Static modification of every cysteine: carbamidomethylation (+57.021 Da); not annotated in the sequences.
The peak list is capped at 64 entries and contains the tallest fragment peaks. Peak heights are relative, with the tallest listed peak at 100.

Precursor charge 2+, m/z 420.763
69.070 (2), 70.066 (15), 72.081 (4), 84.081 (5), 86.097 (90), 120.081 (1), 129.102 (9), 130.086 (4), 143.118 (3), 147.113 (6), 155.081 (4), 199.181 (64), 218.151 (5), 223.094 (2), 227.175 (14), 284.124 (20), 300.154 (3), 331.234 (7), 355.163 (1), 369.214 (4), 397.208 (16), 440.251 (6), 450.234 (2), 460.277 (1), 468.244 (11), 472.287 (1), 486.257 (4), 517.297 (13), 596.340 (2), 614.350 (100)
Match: ILPGELAK (confident, 99%)
Modifications: none
Calculated mass: 839.5117 Da
Protein: Histone H2B (BJF96_g10050, A0A2J8BPI3)
Organism: Verticillium dahliae
Observed mass: 839.511 Da
Peptide ends: one end was not made by the enzyme
What each peak is:
147.11: y1 +K
218.15: y2 +A
331.23: y3 +L
460.28: y4 +E
517.30: y5 +G
614.35: y6 +P
227.18: b2 +IL
129.10: y1-H2O
130.09: y1-NH3
596.34: y6-H2O
199.18: a2
155.08: internal-PG
284.12: internal-PGE
300.15: internal-GEL
397.21: internal-LPGE
468.24: internal-PGELA
70.07: immonium P
84.08: immonium K-NH3
86.10: immonium L/I

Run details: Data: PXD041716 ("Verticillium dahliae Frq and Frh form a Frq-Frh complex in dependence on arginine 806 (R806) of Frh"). Sample origin: Verticillium dahliae JR2. The sample: strain: JR2; material: mycelium; medium: simulated xylem medium; time: 2 days; extract: GFP pull-down eluate. The sample was digested using trypsin. Data acquired on Q Exactive HF. Processing: isotope clusters collapsed and converted to charge 1; other peaks left as measured.